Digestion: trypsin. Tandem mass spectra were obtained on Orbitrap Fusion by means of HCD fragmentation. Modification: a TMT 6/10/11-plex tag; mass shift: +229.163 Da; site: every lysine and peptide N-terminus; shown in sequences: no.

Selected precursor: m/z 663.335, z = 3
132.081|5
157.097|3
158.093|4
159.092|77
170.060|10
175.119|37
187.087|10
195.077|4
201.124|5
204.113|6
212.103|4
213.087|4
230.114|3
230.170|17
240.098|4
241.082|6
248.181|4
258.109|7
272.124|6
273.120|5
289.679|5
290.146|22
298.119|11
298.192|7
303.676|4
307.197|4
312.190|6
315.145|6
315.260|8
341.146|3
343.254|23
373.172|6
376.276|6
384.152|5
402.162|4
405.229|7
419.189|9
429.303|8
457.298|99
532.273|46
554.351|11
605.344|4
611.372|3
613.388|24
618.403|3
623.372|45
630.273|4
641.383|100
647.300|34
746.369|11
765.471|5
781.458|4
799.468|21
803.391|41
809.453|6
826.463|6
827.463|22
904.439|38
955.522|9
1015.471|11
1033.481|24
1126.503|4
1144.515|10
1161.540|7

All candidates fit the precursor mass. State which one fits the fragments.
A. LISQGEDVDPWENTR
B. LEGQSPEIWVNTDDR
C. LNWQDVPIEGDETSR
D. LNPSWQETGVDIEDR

Candidate D, LNPSWQETGVDIEDR. Count the b and y ions that match: 2 for A, 3 for B, 3 for C and 16 for D.

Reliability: near certain
Matched peaks: y1 at 175.119, y2 at 290.146, y3 at 419.189, y4 at 532.273, y5 at 647.300, y6 at 746.369, y7 at 803.391, y8 at 904.439, y9 at 1033.481, y10 at 1161.540, b1 at 343.254, b2 at 457.298, b3 at 554.351, b4 at 641.383, b5 at 827.463, b6 at 955.522, y1-NH3 at 158.093, y2-NH3 at 273.120, y3-NH3 at 402.162, y5-NH3 at 630.273, y5-H2O++ at 315.145, y9-H2O at 1015.471, y10-NH3 at 1144.515, b4-H2O at 623.372, b5-H2O at 809.453, a1 at 315.260, a2 at 429.303, a4 at 613.388, a5 at 799.468, internal-GV at 157.097, internal-NP at 212.103, internal-QE-CO at 230.114, internal-QE-H2O at 240.098, internal-QE at 258.109, internal-GVD at 272.124, internal-TGVD at 373.172, W immonium at 159.092, tag ion at 230.170